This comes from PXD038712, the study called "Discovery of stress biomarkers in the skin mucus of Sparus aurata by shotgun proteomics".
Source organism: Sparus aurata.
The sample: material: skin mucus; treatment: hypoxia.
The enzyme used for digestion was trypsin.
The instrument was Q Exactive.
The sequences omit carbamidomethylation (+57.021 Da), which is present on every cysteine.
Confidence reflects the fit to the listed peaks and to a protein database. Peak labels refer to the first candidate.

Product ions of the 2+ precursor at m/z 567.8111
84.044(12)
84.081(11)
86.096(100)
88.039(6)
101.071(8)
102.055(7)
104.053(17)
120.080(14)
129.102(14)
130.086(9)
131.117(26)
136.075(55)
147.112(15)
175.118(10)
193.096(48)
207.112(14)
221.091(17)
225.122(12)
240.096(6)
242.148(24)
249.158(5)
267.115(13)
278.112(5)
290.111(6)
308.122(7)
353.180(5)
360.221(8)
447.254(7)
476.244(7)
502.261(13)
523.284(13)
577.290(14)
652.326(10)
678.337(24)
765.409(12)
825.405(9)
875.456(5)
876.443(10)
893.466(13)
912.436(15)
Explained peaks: y1 +K 147.112; y3 +NV 360.221; y4 +Y 523.284; y5 +E 652.326; y6 +L 765.409; y7 +Q 893.466; b2 +IQ 242.148; y1-H2O 129.102; y1-NH3 130.086; y7-H2O 875.456; y7-NH3 876.443; y8-H2O^2 502.261; b2-NH3 225.122; b3-NH3 353.180; YN internal 278.112; imm. E-H2O 84.044; imm. K-NH3 84.081; imm. L/I 86.096; imm. Q 101.071; imm. E 102.055; imm. Y 136.075
Best hit: IQQLEYNVK
Chance of being right: 99%
Competing matches: n/a
Calculated mass: 1133.6081 Da
Error: -0.4 ppm
Intensity explained: 58%
Observed mass: 1133.608 Da
Looks chimeric with: GYSFTTTAER/2 at m/z 566.77, with y1 175.118; b2 221.091; b3 308.122; y4 476.244; y5 577.290; y6 678.337; y7 825.405; y8 912.436